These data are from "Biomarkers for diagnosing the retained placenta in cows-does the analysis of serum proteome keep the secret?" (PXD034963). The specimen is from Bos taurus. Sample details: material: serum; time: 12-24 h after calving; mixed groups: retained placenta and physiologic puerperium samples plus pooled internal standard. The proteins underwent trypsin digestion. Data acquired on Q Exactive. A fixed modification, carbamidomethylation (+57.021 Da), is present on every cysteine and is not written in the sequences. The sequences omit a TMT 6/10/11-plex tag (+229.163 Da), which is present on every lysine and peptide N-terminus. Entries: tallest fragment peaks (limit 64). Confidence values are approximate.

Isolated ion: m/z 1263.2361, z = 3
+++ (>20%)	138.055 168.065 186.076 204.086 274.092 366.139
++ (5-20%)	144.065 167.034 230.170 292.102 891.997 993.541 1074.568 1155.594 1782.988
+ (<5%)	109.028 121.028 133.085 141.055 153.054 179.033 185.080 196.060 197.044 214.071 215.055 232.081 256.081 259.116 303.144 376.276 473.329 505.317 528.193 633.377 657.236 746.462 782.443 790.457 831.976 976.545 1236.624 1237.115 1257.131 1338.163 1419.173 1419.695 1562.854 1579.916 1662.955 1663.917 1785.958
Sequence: FNLTEIQEK, glycosylated (about 2206 Da of glycan, composition uncertain), taking the precursor as the M+2 isotope peak
How sure: 90%
Precursor neutral mass: 3786.686 Da
Peak labels:
- 376.28: y1
- 505.32: y2
- 633.38: y3
- 746.46: y4
- 976.55: y6
- 138.06: ox HexNAc fragment
- 144.07: ox HexNAc fragment
- 168.07: ox HexNAc-2H2O
- 186.08: ox HexNAc-H2O
- 204.09: ox HexNAc
- 274.09: ox NeuAc-H2O
- 292.10: ox NeuAc
- 366.14: ox HexHexNAc
- 528.19: ox Hex2HexNAc
- 657.24: ox HexHexNAcNeuAc
- 790.46: Y0 2+
- 892.00: Y1 2+
- 993.54: Y2 2+
- 1074.57: Y3 2+
- 1155.59: Y4 2+
- 1236.62: Y5 2+
- 1579.92: Y0
- 1782.99: Y1
- 230.17: cleaved tag